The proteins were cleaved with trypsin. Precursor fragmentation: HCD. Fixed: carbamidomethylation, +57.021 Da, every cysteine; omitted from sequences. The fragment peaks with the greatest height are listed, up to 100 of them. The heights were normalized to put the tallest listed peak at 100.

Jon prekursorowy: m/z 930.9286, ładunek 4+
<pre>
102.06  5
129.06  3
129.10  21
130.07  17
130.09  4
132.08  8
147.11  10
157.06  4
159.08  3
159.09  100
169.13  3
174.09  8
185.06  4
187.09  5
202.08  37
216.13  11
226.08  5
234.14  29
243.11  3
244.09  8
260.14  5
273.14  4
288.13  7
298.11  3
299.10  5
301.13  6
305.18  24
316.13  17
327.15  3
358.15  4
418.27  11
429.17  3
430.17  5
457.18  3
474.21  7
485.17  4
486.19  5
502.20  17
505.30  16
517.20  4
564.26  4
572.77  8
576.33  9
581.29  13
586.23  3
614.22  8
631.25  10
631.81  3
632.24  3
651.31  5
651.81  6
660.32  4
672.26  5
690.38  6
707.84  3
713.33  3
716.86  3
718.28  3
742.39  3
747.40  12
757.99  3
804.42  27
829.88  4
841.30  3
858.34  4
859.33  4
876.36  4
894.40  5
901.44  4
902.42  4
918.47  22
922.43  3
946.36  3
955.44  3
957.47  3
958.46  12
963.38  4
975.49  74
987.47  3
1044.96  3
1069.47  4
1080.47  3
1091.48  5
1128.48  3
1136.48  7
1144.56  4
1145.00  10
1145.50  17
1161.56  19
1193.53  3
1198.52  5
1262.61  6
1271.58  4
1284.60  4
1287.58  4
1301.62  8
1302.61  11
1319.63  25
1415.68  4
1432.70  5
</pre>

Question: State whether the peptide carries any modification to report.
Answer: None.

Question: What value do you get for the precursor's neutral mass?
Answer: Neutral mass = 4 × (m/z − 1.00728) = 3719.685 Da.

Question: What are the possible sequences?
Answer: NSNWESSASKPVSGWGEGGQNEIGTWGNGGNASLASK
ID confidence: 99%

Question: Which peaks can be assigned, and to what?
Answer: y1 147.11; y2 234.14; y3 305.18; y4 418.27; y5 505.30; y6 576.33; y7 690.38; y8 747.40; y9 804.42; y10 918.47; y11 975.49; y12 1161.56; y12 2+ 581.29; y13 1262.61; y13 2+ 631.81; y14 1319.63; y14 2+ 660.32; y15 1432.70; y15 2+ 716.86; y36 4+ 902.42; b2 202.08; b3 316.13; b4 502.20; b5 631.25; b6 718.28; b8 876.36; b9 963.38; b10 1091.48; b12 1287.58; b21 2+ 1080.47; b22 2+ 1145.00; y1-H2O 129.10; y1-NH3 130.09; y2-H2O 216.13; y10-NH3 901.44; y11-H2O 957.47; y11-NH3 958.46; y12-NH3 2+ 572.77; y14-H2O 1301.62; y14-NH3 1302.61; y14-H2O 2+ 651.31; y14-NH3 2+ 651.81; y15-NH3 1415.68; y19-NH3 2+ 922.43; b2-NH3 185.06; b3-H2O 298.11; b3-NH3 299.10; b4-NH3 485.17; b5-NH3 614.22; b8-H2O 858.34; b8-NH3 859.33; b9-NH3 946.36; b22-NH3 2+ 1136.48; a2 174.09; a3 288.13; a4 474.21; internal SA 159.08; internal QN 243.11; internal NW-CO 273.14; internal NW 301.13; internal WGN 358.15; internal GQNE 429.17; internal NWE 430.17; internal SNWE 517.20; imm E 102.06; imm W 159.09; b22 2+ isotope 1145.50